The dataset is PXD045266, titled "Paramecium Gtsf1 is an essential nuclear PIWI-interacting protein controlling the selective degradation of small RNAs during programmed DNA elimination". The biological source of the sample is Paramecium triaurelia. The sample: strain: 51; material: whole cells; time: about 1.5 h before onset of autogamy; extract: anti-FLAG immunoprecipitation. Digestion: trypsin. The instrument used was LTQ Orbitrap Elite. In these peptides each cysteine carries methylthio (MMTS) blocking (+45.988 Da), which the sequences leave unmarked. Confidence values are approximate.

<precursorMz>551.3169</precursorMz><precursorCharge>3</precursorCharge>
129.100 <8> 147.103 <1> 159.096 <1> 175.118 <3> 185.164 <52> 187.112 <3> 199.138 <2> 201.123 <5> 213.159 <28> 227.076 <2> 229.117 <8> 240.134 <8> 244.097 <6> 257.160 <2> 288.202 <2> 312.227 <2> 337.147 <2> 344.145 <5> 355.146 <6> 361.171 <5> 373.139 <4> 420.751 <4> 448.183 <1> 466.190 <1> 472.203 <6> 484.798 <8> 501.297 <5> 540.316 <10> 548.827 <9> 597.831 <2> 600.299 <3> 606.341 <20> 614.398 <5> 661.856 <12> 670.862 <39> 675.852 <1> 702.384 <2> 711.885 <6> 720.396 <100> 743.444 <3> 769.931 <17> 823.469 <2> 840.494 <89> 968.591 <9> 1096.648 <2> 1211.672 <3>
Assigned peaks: 175.118: y1 | 288.202: y2 | 614.398: y5 | 743.444: y6 | 840.494: y7 | 420.751: y7^2+ | 968.591: y8 | 484.798: y8^2+ | 1096.648: y9 | 548.827: y9^2+ | 1211.672: y10 | 606.341: y10^2+ | 670.862: y11^2+ | 720.396: y12^2+ | 769.931: y13^2+ | 213.159: b2 | 312.227: b3 | 823.469: y7-NH3 | 540.316: y9-NH3^2+ | 597.831: y10-NH3^2+ | 661.856: y11-H2O^2+ | 711.885: y12-NH3^2+ | 185.164: a2 | 201.123: int VE-CO | 229.117: int VE | 257.160: int QK | 344.145: int VED | 373.139: int EDQ | 472.203: int VEDQ
Peptide candidates:
#1 LVVEDQKPELNVIR	firm, 99%
Modifications: none
Formula: C73H126N20O23
Calculated mass: 1650.9305 Da
Error: -1.0 ppm
Explained intensity: 89%
Backbone bonds with an ion: 11 of 13
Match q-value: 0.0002
Residues the ladder does not order: L10-V12